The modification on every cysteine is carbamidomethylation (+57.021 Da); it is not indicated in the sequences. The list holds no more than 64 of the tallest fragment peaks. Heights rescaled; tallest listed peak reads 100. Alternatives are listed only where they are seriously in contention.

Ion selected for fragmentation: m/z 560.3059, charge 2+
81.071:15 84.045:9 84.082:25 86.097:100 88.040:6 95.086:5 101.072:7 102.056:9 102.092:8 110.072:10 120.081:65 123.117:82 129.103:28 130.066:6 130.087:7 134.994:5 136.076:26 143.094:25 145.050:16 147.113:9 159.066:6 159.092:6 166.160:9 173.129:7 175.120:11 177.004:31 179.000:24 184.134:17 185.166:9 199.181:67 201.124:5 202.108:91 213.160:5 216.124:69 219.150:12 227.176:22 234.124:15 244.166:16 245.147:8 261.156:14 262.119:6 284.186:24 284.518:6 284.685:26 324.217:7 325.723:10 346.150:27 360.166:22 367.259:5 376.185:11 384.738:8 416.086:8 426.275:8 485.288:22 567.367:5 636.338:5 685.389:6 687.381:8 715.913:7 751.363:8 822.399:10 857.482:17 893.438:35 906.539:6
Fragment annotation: 147.113 (y1 +K); 261.156 (y3 +GG); 376.185 (y4 +N[Deamidated]); 636.338 (y6 +FL); 751.363 (y7 +D); 822.399 (y8 +A); 893.438 (y9 +A); 227.176 (b2 +LI); 129.103 (y1-H2O); 130.087 (y1-NH3); 199.181 (a2); 84.082 (K-NH3 immonium); 86.097 (L/I immonium); 88.040 (D immonium); 120.081 (F immonium)
Candidates:
1. LIAADFLN[Deamidated]GGK 95%
Chemical formula: C51H82N12O16; Calculated monoisotopic mass: 1118.5972 Da; Precursor error: +0.1 ppm; Explained intensity: 34%; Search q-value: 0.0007; Source protein: Uncharacterized protein (Esi_0176_0024, D8LGR0); Residues: 126-136; Observed mass: 1118.597 Da

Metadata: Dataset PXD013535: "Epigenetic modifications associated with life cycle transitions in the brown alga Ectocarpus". The sample originates from Ectocarpus siliculosus. The sample: strain: Ec32; material: histones from isolated nuclei; extract: acid-extracted histones, SDS-PAGE gel band, protease digest. The enzyme used for digestion was trypsin. Spectra from Q Exactive HF-X, fragmentation method HCD.